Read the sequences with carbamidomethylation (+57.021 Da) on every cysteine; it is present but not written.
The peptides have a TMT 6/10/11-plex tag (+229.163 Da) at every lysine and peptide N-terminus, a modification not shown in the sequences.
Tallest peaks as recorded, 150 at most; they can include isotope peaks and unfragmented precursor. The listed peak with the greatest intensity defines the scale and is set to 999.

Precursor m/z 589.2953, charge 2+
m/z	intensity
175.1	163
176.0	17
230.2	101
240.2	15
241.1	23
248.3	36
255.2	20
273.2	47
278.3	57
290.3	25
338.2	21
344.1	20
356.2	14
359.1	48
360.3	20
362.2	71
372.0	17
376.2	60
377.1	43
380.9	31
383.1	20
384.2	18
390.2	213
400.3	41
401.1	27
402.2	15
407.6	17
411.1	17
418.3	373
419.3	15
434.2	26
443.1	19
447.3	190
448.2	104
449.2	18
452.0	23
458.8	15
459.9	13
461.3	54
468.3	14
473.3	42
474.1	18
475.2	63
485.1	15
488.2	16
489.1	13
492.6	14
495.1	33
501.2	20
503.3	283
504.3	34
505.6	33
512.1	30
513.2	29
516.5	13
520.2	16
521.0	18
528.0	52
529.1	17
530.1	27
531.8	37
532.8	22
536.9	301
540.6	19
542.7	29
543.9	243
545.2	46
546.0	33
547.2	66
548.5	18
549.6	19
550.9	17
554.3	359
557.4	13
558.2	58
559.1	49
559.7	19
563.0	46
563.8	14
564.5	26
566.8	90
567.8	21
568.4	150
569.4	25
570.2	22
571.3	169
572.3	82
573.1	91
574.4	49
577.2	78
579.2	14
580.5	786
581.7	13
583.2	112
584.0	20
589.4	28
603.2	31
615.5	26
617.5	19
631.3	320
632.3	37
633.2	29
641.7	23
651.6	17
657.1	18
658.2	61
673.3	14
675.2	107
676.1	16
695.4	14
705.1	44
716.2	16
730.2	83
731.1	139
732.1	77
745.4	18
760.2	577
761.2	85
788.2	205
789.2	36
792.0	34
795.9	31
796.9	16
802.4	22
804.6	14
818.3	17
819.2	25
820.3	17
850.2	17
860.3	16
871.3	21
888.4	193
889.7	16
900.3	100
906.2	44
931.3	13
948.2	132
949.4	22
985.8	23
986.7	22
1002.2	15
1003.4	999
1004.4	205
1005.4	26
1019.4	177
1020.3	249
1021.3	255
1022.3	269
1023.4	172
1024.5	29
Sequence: CIQEQDR
Estimated probability: 99%
Elemental formula: C44[13C]4H81N14[15N]O17S | Share of listed intensity explained: 44% | Cleavages seen: 6 of 6 | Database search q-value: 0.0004 | Protein's organism: Mus musculus | Observed mass: 1176.576 Da
Matched peaks:
175.1 → y1
362.2 → a1
390.2 → b1
418.3 → y3
419.3 → y3 iso1
475.2 → a2
503.3 → b2
504.3 → b2 iso1
547.2 → y4
580.5 → precursor-H2O²⁺
603.2 → a3
631.3 → b3
632.3 → b3 iso1
658.2 → y5-NH3
675.2 → y5
676.1 → y5 iso1
760.2 → b4
761.2 → b4 iso1
788.2 → y6
789.2 → y6 iso1
871.3 → b5-NH3
888.4 → b5
1003.4 → b6
1004.4 → b6 iso1

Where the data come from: The biological source of the sample is Mus musculus. Cleavage enzyme: trypsin. The technique used to fragment the peptides was CID. MS2 resolution: low (0.5 m/z tolerance).